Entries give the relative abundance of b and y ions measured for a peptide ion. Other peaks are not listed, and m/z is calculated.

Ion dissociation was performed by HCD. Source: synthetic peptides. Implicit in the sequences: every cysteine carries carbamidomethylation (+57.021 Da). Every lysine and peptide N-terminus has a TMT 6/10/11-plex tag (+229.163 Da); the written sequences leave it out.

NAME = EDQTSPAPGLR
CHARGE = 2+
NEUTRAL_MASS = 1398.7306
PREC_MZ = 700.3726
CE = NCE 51
peak_mz | intensity | Ion
474.240 | 100.0 | b(2)
175.119 | 70.0 | y(1)
602.298 | 39.0 | b(3)
359.213 | 33.0 | b(1)
442.277 | 27.0 | y(4)
703.346 | 20.0 | b(4)
790.378 | 16.0 | b(5)
610.367 | 15.0 | y(6)
926.505 | 7.0 | y(9)
697.399 | 6.0 | y(7)
288.203 | 5.0 | y(2)
513.314 | 4.0 | y(5)
345.224 | 3.0 | y(3)
798.447 | 3.0 | y(8)
958.468 | 2.0 | b(7)
887.431 | 1.0 | b(6)
1041.532 | 1.0 | y(10)

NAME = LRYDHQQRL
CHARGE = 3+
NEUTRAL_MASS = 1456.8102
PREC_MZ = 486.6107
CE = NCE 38
peak_mz | intensity | Ion
389.226 | 100.0 | b(4)²⁺
681.379 | 32.0 | y(5)
457.756 | 10.0 | b(5)²⁺
250.181 | 9.0 | b(2)²⁺
544.320 | 9.0 | y(4)
521.785 | 8.0 | b(6)²⁺
585.815 | 8.0 | b(7)²⁺
416.262 | 6.0 | y(3)
777.446 | 3.0 | b(4)
132.102 | 2.0 | y(1)
288.203 | 2.0 | y(2)
341.193 | 2.0 | y(5)²⁺
343.254 | 2.0 | b(1)
796.406 | 2.0 | y(6)
331.713 | 1.0 | b(3)²⁺
558.289 | 1.0 | y(8)²⁺
662.419 | 1.0 | b(3)
914.505 | 1.0 | b(5)
959.469 | 1.0 | y(7)

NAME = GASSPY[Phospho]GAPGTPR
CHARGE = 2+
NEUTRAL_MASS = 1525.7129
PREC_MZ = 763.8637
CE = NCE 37
peak_mz | intensity | Ion
532.293 | 100.0 | b(4)
272.172 | 99.0 | y(2)
527.294 | 79.0 | y(5)
358.229 | 59.0 | b(2)
1000.434 | 56.0 | b(8)
445.261 | 53.0 | b(3)
995.435 | 46.0 | y(9)
287.192 | 35.0 | b(1)
175.119 | 34.0 | y(1)
373.219 | 17.0 | y(3)
1082.467 | 15.0 | y(10)
655.352 | 13.0 | y(7)
1352.609 | 13.0 | b(12)
929.397 | 12.0 | b(7)
1169.499 | 12.0 | y(11)
498.221 | 8.0 | y(9)²⁺
1154.508 | 8.0 | b(10)
598.331 | 7.0 | y(6)
430.241 | 6.0 | y(4)
872.375 | 6.0 | b(6)
1240.536 | 5.0 | y(12)
1255.556 | 5.0 | b(11)
898.382 | 3.0 | y(8)

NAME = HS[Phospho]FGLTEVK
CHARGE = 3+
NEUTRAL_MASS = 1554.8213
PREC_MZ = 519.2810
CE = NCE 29
peak_mz | intensity | Ion
376.276 | 100.0 | y(1)
475.344 | 95.0 | y(2)
604.387 | 61.0 | y(3)
369.662 | 53.0 | b(4)²⁺
705.434 | 53.0 | y(4)
738.317 | 27.0 | b(4)
426.204 | 17.0 | b(5)²⁺
541.250 | 17.0 | b(7)²⁺
851.401 | 15.0 | b(5)
353.221 | 9.0 | y(4)²⁺
341.152 | 6.0 | b(3)²⁺
367.229 | 6.0 | b(1)
875.540 | 5.0 | y(6)
238.176 | 3.0 | y(2)²⁺
534.227 | 3.0 | b(2)
590.784 | 3.0 | b(8)²⁺
818.518 | 3.0 | y(5)
267.617 | 2.0 | b(2)²⁺